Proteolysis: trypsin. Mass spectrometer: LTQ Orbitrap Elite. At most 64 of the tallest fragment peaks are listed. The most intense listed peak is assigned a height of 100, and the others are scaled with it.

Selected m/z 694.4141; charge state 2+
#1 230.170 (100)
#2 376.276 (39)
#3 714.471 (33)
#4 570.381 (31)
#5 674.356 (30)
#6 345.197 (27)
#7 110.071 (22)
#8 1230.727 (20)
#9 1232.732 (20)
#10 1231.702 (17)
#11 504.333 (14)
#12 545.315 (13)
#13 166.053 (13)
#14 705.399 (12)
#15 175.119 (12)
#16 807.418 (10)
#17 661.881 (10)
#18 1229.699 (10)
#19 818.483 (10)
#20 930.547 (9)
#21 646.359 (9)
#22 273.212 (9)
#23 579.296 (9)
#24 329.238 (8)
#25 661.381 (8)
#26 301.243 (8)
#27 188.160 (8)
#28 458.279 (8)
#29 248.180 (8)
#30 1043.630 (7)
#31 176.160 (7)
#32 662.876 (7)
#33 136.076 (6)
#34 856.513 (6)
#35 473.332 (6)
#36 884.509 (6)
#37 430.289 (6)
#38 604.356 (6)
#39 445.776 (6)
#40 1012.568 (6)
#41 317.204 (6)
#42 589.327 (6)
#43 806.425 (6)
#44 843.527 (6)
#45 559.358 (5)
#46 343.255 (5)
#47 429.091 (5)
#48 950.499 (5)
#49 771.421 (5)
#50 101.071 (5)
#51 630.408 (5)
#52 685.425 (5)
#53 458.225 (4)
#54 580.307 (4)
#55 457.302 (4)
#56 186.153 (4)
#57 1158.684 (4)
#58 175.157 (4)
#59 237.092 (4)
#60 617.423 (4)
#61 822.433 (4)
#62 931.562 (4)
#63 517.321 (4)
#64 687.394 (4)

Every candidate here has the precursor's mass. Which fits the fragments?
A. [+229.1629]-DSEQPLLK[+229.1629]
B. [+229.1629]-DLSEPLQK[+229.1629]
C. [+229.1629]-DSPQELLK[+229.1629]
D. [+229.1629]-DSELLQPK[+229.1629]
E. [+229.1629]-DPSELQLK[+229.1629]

Answer: B ([+229.1629]-DLSEPLQK[+229.1629]). Counting the matched b and y ions gives 4 for A, 10 for B, 4 for C, 7 for D and 6 for E.

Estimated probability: 0.99
Identified fragments:
- y1, 376.28
- y2, 504.33
- y3, 617.42
- y4, 714.47
- y6, 930.55
- y7, 1043.63
- b1, 345.20
- b2, 458.28
- b3, 545.32
- b4, 674.36
- a1, 317.20
- a2, 430.29
- a3, 517.32
- a4, 646.36
- Imm-Q, 101.07
- tag ion, 230.17